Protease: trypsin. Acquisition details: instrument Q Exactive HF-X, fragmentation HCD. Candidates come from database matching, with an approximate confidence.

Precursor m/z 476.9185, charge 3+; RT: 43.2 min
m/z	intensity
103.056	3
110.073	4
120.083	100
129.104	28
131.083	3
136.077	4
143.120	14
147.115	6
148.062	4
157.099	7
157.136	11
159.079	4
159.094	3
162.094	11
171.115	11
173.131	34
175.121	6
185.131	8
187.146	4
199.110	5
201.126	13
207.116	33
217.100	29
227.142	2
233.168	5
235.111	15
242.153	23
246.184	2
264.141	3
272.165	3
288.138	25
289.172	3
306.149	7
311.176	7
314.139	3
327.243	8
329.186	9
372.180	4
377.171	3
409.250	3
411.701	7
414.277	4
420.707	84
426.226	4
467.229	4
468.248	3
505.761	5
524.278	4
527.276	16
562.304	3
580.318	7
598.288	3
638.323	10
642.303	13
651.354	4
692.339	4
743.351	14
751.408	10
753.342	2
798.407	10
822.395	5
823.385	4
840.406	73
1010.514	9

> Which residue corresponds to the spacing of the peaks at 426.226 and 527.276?
The residue matching the gap of 101.050 is threonine (T), residue mass 101.048.

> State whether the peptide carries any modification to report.
No modifications to list.

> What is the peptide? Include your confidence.
FSALGLPTDTHNR 0.99

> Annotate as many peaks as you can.
F immonium 120.083
y7^2+ 420.707
y7 840.406
a2 207.116
b2-H2O 217.100
b3-H2O 288.138
internal-ALG 242.153
y4 527.276
b2 235.111
internal-LG-CO 143.120
y6 743.351
y5 642.303
internal-AL-CO 157.136
internal-LG 171.115
internal-SALG 329.186
y9 1010.514
internal-AL 185.131
y7-H2O^2+ 411.701
b3 306.149
y1 175.121
y7-H2O 822.395
internal-PT 199.110
y9^2+ 505.761
y3 426.226
y6^2+ 372.180
internal-SA 159.079
y7-NH3 823.385
H immonium 110.073
y10^2+ 562.304
internal-PTD 314.139
y4^2+ 264.141
internal-SAL 272.165
internal-SA-CO 131.083
y8-H2O^2+ 468.248

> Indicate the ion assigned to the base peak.
Peak m/z 120.083 -> F immonium: the immonium ion of phenylalanine.

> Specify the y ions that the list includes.
y1, y3, y4, y5, y6, y7, y9 and y10.

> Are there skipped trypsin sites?
Count: 0.